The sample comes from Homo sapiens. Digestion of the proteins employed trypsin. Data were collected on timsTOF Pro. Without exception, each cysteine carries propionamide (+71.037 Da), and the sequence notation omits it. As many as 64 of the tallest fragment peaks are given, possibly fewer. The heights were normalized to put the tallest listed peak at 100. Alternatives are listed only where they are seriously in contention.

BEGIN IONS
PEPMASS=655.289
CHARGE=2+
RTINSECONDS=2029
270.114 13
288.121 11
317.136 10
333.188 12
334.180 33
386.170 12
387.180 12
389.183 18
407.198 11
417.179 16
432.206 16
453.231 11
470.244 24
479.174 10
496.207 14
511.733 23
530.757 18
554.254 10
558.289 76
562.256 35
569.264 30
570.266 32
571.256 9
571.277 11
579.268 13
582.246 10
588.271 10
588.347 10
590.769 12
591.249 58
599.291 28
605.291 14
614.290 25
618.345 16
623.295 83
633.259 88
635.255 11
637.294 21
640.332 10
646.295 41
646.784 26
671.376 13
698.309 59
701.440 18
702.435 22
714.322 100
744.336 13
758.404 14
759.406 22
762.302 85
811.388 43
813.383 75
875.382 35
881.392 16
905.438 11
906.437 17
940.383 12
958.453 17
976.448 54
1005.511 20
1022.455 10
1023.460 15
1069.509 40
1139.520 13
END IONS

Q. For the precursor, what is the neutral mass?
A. A neutral mass of 1308.563 Da follows from (m/z − 1.00728) × 2.

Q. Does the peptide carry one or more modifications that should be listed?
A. Yes. The peptide carries the following: oxidation on M8.

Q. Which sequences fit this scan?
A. ADTFLEHM(+15.99)CR (99%)

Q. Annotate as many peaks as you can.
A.
mz,ion
496.21,y3
633.26,y4
762.30,y5
875.38,y6
1022.46,y7
511.73,y7++
562.26,y8++
288.12,b3
432.21,y3-CH4SO
479.17,y3-NH3
569.26,y4-CH4SO
698.31,y5-CH4SO
811.39,y6-CH4SO
958.45,y7-CH4SO
270.11,b3-H2O
417.18,b4-H2O
646.78,prec-NH3++

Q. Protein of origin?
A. Pyruvate kinase PKM (PKM, P14618), residues 23 to 32.

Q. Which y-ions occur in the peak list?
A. y3, y4, y5, y6, y7 and y8.

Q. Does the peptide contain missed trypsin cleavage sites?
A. Zero.